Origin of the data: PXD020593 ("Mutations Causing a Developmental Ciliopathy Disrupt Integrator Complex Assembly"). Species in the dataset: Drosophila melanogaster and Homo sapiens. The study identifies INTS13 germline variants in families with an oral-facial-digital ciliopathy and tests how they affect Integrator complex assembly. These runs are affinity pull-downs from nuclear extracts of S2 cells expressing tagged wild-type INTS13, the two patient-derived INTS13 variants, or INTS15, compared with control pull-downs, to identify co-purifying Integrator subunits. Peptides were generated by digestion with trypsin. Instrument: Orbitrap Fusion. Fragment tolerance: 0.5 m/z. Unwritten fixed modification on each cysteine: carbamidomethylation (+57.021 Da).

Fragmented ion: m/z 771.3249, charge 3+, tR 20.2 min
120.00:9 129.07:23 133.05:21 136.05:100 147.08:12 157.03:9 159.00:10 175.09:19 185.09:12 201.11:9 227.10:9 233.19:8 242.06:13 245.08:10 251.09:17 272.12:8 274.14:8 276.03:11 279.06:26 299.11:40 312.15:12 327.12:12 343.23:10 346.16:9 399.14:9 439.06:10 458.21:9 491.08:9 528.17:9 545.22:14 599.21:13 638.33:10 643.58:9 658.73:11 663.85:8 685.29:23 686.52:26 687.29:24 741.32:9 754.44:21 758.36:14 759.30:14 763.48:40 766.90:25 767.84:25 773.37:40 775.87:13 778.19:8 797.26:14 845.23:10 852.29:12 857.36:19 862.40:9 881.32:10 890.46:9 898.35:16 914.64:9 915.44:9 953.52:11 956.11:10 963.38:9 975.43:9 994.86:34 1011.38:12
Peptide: YDETTGICPEGDECPYLHR
Conf.: very strong, 99%
Share of listed intensity explained: 26%; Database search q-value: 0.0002; From protein: RING finger protein unkempt (unk, Q86B79)
Marked peaks: 175.09 y1+; 312.15 y2+; 685.29 y5+; 845.23 y6+; 638.33 y10++; 766.90 y12++; 279.06 b2+; 491.08 b4-H2O+; 251.09 a2+; 157.03 y1-H2O+ or y2++; 136.05 imm(Y)